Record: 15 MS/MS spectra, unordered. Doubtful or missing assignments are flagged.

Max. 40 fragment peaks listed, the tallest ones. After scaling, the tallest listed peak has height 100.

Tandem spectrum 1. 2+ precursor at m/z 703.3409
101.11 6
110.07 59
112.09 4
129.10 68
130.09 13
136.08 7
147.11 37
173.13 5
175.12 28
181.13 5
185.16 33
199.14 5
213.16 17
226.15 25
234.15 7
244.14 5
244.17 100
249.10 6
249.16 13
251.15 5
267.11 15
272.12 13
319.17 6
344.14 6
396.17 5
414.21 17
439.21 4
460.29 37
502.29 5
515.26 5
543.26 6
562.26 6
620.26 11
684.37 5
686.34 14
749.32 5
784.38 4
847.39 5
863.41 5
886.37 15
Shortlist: {"YLHEFKDNDPK": "leaning"}
Ions assigned:
imm. K	101.11
imm. H	110.07
y1-H2O	129.10
y1-NH3	130.09
imm. Y	136.08
y1	147.11
y2-H2O	226.15
y2	244.17
int(HE-H2O)	249.10
a2	249.16
int(LH)	251.15
int(HE)	267.11
b3	414.21
b4	543.26

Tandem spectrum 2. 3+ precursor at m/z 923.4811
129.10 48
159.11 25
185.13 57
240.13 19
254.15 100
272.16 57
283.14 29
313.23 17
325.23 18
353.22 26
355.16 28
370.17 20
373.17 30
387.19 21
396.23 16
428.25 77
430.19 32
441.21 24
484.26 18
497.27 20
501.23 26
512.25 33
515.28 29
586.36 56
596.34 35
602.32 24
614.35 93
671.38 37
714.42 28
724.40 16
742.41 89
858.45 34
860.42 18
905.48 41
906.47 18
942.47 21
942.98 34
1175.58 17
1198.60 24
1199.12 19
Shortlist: unknown

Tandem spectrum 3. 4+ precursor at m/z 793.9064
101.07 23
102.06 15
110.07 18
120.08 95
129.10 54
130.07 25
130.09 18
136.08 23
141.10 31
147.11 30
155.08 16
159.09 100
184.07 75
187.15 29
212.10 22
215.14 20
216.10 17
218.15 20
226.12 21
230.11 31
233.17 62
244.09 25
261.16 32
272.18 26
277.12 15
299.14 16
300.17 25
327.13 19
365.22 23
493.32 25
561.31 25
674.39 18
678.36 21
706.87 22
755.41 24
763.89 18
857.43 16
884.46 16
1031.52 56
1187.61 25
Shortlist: unassigned

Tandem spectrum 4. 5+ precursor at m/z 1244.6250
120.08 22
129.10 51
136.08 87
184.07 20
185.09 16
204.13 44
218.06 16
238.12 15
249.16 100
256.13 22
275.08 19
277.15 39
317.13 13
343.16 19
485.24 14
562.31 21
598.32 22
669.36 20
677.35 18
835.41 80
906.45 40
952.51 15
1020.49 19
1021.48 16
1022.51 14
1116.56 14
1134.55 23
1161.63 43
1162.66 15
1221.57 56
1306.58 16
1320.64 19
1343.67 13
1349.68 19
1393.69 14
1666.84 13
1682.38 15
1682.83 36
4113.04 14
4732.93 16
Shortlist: no confident match

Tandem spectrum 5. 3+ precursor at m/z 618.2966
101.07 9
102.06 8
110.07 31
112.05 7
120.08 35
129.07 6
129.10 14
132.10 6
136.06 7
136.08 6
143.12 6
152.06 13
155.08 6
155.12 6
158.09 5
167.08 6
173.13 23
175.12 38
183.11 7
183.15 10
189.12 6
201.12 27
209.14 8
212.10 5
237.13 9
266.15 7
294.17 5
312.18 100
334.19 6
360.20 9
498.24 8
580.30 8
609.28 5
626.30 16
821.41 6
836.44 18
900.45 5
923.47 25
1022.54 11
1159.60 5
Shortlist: {"LSES(+79.97)PVHVSPIQADHR picked at isotope +1": "fairly confident"}
Ions assigned:
imm. Q	101.07
imm. E	102.06
imm. H	110.07
y1-NH3	158.09
a2	173.13
y1	175.12
b2-H2O	183.11
b2	201.12
int(VH-CO)	209.14
int(VH)	237.13
y2-H2O	294.17
y2	312.18
int(PVH)	334.19
y4	498.24
y10 2+	580.30
y5-NH3	609.28
y5	626.30
y7	836.44
y8	923.47
y9	1022.54
y10	1159.60

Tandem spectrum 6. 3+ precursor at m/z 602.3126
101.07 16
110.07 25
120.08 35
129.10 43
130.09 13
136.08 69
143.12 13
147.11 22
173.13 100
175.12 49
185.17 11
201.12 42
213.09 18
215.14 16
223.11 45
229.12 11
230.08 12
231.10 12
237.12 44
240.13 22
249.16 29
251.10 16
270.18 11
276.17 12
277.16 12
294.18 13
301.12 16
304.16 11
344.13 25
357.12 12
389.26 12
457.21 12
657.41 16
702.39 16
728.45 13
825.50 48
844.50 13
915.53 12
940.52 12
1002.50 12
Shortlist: {"YLLGEQDAAGIEKLER": "tentative"}
Ions assigned:
imm. Q	101.07
imm. Y	136.08
y1	175.12
a2	249.16
b2	277.16
y2	304.16
y7	844.50
y8	915.53

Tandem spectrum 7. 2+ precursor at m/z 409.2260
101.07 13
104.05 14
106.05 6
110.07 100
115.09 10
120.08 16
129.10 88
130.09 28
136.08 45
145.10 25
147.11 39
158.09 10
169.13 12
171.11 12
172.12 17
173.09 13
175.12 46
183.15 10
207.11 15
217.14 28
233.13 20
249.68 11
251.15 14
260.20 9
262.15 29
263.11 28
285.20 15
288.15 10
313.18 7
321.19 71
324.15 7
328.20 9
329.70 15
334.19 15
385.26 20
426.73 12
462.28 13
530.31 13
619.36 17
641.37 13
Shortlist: unassigned

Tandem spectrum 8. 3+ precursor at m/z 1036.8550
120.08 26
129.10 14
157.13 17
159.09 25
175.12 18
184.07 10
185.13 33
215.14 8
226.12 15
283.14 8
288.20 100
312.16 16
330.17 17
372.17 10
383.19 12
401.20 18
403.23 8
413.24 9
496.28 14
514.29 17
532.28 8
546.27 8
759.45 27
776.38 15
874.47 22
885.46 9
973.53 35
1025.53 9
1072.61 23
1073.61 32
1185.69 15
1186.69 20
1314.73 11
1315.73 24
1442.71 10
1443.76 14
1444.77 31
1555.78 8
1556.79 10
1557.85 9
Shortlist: unassigned

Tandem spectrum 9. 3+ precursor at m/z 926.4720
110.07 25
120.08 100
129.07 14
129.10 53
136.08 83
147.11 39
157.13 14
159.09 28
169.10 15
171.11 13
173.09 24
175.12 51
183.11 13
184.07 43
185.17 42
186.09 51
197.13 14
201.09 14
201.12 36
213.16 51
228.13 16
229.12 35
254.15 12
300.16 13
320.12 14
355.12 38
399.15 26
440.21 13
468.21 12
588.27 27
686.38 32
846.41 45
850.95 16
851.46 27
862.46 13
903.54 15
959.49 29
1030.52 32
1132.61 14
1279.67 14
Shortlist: unknown

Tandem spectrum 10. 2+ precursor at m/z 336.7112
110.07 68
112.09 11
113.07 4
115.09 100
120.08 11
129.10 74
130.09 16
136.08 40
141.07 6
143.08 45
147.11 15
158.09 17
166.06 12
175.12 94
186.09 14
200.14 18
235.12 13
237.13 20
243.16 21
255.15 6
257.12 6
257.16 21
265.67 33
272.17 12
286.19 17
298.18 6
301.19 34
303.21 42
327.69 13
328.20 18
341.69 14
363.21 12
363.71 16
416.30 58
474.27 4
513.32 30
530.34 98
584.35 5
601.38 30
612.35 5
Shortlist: unknown

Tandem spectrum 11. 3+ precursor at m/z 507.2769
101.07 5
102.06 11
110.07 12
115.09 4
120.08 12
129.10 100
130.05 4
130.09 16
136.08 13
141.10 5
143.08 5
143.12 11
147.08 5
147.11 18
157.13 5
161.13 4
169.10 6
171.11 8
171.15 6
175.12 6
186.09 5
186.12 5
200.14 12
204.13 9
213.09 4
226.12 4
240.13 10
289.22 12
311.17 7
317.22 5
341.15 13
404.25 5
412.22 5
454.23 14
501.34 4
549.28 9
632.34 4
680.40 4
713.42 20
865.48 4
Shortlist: unknown

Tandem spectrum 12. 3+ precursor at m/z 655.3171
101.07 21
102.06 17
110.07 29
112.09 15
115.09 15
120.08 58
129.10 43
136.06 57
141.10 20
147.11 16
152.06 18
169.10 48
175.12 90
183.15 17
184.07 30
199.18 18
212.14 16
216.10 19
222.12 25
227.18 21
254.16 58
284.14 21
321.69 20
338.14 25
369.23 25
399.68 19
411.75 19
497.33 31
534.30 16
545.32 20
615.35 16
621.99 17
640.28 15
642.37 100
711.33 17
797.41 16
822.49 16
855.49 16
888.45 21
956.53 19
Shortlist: {"AS(+79.97)VGDLDAAQTNVPWLAR": "fairly confident"}
Precursor error: +4.8 ppm | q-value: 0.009
Ions assigned:
imm. Q	101.07
imm. R-NH3	112.09
y1	175.12
y5 2+	321.69
y4	545.32
y5	642.37
y7	855.49
y8	956.53

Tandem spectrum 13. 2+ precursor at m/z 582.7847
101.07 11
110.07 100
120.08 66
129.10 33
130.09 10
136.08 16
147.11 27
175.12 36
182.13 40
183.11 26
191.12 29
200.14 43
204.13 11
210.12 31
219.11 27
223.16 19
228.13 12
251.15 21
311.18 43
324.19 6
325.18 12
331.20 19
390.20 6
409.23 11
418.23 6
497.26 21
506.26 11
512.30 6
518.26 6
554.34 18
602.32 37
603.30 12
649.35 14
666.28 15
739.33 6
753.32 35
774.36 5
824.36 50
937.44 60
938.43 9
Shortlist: {"QVIASC(+57.02)ETTR": "fairly confident"}
Precursor error: -4.8 ppm | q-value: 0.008
Ions assigned:
a1	101.07
y1	175.12
a2	200.14
b2-H2O	210.12
b2	228.13
b3-NH3	324.19
y4	506.26
y5	666.28
y6	753.32
y7	824.36
y8	937.44

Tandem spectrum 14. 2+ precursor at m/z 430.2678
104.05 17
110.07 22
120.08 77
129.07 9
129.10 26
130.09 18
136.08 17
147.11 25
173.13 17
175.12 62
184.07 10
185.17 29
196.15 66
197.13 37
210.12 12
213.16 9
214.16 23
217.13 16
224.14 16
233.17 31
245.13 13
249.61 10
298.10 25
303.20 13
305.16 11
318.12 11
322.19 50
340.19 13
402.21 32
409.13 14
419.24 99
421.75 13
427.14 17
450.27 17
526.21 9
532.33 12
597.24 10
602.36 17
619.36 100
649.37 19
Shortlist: unidentified

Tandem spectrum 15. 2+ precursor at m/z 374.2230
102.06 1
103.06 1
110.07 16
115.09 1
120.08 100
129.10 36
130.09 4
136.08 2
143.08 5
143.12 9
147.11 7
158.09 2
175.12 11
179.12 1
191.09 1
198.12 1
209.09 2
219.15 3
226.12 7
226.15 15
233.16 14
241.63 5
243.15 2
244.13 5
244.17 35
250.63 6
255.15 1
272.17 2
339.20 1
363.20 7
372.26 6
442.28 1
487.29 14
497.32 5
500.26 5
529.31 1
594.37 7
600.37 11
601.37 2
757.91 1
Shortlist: no reliable match

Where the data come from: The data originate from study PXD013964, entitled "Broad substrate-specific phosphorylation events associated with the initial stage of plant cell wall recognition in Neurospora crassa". The biological source of the sample is Neurospora crassa. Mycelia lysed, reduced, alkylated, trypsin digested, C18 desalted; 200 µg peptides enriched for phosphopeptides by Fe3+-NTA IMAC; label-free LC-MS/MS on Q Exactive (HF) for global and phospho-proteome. Proteins were digested with trypsin.